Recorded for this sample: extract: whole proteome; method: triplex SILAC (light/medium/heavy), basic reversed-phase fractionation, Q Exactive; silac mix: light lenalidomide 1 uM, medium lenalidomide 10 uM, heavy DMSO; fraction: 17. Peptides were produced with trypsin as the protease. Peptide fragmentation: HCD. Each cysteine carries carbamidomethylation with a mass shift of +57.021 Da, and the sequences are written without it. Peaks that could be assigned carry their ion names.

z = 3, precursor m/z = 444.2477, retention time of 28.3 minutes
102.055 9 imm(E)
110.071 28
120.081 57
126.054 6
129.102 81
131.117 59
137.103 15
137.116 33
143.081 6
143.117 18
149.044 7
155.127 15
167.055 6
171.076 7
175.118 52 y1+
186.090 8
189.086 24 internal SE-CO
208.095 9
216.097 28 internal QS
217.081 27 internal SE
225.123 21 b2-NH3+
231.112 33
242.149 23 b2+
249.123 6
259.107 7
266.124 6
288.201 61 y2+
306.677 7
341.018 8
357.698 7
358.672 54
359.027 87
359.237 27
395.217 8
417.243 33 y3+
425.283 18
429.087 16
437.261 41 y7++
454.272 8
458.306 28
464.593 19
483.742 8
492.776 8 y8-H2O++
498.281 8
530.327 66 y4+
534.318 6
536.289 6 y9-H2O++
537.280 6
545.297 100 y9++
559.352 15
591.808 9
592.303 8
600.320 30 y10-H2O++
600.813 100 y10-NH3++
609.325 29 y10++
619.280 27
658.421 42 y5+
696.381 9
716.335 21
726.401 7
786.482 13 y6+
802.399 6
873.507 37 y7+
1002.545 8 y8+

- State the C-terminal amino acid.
  R = arginine.

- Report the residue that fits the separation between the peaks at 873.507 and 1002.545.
  Measured gap 129.038 versus residue mass 129.043: a match to glutamate (E).

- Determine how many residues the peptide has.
  Peptide length = 11 residues.

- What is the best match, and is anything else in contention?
  LQSESQKLEIR
Confidence: 99%